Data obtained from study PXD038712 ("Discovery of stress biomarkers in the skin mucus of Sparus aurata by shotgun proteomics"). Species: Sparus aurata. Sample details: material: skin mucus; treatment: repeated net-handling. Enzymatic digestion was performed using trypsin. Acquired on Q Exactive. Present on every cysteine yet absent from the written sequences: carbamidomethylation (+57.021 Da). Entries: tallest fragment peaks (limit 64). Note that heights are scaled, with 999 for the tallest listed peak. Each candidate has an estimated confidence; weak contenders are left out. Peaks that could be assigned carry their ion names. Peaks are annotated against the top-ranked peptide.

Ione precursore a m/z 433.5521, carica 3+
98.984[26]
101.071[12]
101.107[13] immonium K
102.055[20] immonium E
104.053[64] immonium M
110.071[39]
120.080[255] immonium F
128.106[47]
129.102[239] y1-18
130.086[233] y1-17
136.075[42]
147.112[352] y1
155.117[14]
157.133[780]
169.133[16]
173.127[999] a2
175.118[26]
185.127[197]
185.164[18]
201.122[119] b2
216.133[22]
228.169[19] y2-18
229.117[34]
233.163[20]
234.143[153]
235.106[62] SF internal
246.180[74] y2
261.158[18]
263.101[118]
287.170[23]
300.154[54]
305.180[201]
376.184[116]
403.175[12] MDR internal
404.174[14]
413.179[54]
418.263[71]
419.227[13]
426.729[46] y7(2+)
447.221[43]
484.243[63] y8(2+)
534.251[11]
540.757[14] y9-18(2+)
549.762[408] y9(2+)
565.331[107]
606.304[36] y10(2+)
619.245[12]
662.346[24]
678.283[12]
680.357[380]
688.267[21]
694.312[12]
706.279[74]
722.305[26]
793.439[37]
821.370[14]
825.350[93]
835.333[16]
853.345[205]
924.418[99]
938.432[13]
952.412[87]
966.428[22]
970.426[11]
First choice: SLMDRESSFVK, probability 99%
Mods: none | Error: +0.6 ppm | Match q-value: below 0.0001 | Observed mass: 1297.634 Da
Another precursor seems to contribute: ALDFIASK (2+, m/z 432.75): 185.127: b2; 234.143: y2; 300.154: b3; 305.180: y3; 418.263: y4; 447.221: b4; 565.331: y5; 680.357: y6; 793.439: y7